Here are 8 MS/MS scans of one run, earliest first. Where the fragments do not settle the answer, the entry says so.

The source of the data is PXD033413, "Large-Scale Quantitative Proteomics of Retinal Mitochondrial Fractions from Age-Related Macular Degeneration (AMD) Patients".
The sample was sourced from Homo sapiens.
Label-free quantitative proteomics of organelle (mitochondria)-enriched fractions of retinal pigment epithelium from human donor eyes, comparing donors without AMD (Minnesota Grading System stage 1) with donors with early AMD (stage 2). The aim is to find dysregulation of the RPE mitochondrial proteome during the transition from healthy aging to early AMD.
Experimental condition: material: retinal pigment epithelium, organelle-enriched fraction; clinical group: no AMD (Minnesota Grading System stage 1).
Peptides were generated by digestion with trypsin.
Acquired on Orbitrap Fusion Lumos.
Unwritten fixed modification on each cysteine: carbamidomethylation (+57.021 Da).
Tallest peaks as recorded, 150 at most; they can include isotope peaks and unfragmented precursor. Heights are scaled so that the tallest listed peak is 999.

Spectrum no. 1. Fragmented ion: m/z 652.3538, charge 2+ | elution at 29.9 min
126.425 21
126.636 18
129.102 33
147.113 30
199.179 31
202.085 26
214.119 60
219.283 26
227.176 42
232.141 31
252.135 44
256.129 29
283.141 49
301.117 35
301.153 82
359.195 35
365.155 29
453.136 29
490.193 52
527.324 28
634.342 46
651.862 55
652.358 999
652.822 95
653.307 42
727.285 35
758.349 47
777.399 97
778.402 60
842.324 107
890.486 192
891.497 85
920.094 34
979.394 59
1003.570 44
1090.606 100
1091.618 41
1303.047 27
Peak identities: 147.113: y1 +K, 777.399: y6, 890.486: y7 +I, 1003.570: y8 +I, 1090.606: y9 +S, 214.119: b2 +VN, 301.153: b3 +S, 527.324: b5 +II, 129.102: y1-H2O, 283.141: b3-H2O, 652.358: precursor++, 202.085: int. NS, 227.176: int. II, 778.402: y6 iso1, 891.497: y7 iso1, 1091.618: y9 iso1
Possible identities:
#1 VNSIIIDNCKK [very high]

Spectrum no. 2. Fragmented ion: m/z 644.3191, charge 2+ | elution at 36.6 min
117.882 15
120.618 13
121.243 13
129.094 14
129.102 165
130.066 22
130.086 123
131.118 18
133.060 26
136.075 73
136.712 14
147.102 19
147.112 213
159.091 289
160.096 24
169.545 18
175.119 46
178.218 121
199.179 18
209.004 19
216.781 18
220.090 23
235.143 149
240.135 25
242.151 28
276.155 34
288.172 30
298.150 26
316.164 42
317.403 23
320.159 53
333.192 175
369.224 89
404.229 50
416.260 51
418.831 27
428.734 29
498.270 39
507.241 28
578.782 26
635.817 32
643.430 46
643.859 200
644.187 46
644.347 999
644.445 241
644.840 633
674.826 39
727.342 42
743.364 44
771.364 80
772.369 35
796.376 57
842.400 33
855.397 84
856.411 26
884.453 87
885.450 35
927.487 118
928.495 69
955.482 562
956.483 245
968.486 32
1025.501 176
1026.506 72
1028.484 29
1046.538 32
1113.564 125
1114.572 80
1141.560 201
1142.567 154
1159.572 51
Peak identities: 175.119: y1 +R, 369.224: y3 +PP, 498.270: y4 +E, 727.342: y6 +ND, 855.397: y7 +Q, 968.486: y8 +L, 1025.501: y9 +G, 320.159: b3 +YVG, 298.150: y5-H2O++, 235.143: a2, 635.817: precursor-NH3++, 136.075: imm. Y, 1026.506: y9 iso1
Possible identities:
#1 YVGLQNDEPPR [very high]
Another precursor seems to contribute: IQERDELAWK (2+), giving 147.112: y1, 242.151: b2, 333.192: y2, 404.229: y3, 771.364: b6, 884.453: b7, 955.482: b8, 1141.560: b9

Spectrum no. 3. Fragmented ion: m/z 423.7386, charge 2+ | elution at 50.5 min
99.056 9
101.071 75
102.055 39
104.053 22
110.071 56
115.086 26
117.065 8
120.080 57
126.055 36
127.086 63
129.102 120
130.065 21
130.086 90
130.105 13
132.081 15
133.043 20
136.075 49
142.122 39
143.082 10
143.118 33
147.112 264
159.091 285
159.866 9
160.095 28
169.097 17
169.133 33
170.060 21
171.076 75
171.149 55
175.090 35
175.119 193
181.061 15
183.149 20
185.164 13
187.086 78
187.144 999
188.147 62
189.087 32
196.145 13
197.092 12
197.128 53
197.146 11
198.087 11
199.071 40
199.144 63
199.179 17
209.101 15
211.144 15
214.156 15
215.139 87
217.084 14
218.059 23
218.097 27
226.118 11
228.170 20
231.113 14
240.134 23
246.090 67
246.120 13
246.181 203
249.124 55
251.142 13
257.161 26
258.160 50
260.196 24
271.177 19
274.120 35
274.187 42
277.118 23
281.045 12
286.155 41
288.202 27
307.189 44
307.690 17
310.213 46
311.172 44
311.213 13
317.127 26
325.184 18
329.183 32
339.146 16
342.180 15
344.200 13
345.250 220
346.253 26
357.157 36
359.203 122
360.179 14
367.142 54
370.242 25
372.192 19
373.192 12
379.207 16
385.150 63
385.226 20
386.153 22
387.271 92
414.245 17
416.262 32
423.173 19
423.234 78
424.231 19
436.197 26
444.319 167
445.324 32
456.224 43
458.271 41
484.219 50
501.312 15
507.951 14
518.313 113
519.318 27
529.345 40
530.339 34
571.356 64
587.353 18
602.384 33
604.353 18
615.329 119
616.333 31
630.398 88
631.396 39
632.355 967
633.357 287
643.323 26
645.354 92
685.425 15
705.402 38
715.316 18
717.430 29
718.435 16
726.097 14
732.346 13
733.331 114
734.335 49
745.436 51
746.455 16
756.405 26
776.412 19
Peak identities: 147.112: y1 +K, 246.181: y2 +V, 345.250: y3 +V, 444.319: y4 +V, 630.398: y5 +W, 717.430: y6 +S, 217.084: b2 +ES, 129.102: y1-H2O, 130.086: y1-NH3, 228.170: y2-H2O, 307.189: y5-NH3++, 199.071: b2-H2O, 385.150: b3-H2O, 484.219: b4-H2O, 102.055: a1, 189.087: a2, 385.226: int. WVV, 159.091: imm. W, 130.105: y1-H2O iso1, 160.095: imm. W iso1, 307.690: y5-NH3++ iso1, 346.253: y3 iso1, 386.153: b3-H2O iso1, 445.324: y4 iso1, 631.396: y5 iso1, 718.435: y6 iso1
Possible identities:
#1 ESWVVVK [very high]
Another precursor seems to contribute: TINMLVR (2+), giving 175.119: y1, 215.139: b2, 274.187: y2, 329.183: b3, 387.271: y3, 518.313: y4, 632.355: y5, 745.436: y6

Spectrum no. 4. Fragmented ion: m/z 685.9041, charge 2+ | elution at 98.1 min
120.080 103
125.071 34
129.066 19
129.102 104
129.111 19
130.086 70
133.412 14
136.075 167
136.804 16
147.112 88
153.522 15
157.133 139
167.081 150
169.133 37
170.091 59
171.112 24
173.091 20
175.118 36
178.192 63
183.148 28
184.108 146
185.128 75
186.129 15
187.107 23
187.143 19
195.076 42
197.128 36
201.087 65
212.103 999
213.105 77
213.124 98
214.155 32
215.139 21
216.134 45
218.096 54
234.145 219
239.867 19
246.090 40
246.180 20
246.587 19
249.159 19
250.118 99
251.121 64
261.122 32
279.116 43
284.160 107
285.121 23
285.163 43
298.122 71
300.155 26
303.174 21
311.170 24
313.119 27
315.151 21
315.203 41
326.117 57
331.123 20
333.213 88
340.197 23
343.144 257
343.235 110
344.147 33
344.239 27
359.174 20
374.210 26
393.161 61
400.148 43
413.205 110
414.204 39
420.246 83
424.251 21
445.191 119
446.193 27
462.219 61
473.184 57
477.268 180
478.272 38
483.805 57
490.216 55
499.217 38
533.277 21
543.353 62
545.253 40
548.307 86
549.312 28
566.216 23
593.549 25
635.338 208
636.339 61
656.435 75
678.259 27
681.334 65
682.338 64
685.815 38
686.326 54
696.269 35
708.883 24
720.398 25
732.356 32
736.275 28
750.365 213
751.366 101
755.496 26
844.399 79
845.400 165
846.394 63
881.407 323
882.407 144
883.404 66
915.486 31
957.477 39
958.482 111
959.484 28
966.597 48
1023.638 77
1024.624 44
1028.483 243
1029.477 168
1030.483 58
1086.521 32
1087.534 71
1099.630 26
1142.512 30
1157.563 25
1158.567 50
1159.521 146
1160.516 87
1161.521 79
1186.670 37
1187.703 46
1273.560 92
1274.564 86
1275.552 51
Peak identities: 147.112: y1 +K, 246.180: y2 +V, 343.235: y3 +P, 543.353: y5 +SI, 656.435: y6 +I, 755.496: y7 +V, 966.597: y9 +PN, 483.805: y9++, 1023.638: y10 +G, 1186.670: y11 +Y, 185.128: b2 +AI, 915.486: b9, 129.102: y1-H2O, 130.086: y1-NH3, 157.133: a2, 136.075: imm. Y, 186.129: b2 iso1, 344.239: y3 iso1
Possible identities:
#1 AIYGPNVISIPVK [high]

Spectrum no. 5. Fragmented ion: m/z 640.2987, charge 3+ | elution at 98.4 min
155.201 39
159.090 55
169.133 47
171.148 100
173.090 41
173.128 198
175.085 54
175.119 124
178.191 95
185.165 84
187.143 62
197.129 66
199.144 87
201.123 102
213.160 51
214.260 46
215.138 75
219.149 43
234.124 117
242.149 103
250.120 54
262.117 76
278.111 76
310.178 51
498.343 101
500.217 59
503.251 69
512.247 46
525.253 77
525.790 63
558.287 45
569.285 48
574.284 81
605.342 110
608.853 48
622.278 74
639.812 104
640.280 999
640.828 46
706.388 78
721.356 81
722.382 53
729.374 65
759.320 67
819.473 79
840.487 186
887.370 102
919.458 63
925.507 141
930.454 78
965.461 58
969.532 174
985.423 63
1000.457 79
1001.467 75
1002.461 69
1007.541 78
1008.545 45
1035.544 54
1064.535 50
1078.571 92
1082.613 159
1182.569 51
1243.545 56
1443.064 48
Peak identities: 175.119: y1 +R, 759.320: y6, 887.370: y7 +Q, 1000.457: y8 +L, 1243.545: y10 +GW, 622.278: y10++, 262.117: b2 +NF, 234.124: a2, 159.090: imm. W, 1001.467: y8 iso1, 1002.461: y8 iso2
Possible identities:
#1 NFEATLGWLQEHACSR [high]

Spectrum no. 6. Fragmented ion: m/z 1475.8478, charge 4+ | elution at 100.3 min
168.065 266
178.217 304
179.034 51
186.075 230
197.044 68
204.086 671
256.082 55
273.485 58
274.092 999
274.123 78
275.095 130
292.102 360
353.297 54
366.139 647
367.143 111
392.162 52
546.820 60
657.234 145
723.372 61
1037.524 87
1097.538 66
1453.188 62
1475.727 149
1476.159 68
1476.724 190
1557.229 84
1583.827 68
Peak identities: no assignments
Possible identities: none found

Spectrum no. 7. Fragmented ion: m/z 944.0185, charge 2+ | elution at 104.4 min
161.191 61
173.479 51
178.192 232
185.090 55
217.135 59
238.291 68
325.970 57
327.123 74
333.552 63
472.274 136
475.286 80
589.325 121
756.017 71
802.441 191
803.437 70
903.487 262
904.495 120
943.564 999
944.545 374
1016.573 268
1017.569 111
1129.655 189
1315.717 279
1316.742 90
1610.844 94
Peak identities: 475.286: y5, 589.325: y6 +N, 802.441: y9 +GGV, 903.487: y10 +T, 1016.573: y11 +L, 1129.655: y12 +I, 803.437: y9 iso1, 904.495: y10 iso1, 1017.569: y11 iso1
Possible identities:
#1 AAVTTGAWILTGGVNTGVAK [high]

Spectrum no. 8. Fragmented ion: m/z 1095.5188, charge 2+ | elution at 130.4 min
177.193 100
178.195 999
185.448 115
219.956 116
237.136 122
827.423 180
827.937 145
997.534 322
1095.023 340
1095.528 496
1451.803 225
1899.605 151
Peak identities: 827.423: b7, 997.534: b9 +AV, 1095.528: precursor++
Possible identities:
#1 DHISRAFAVQFDSPEWER [low]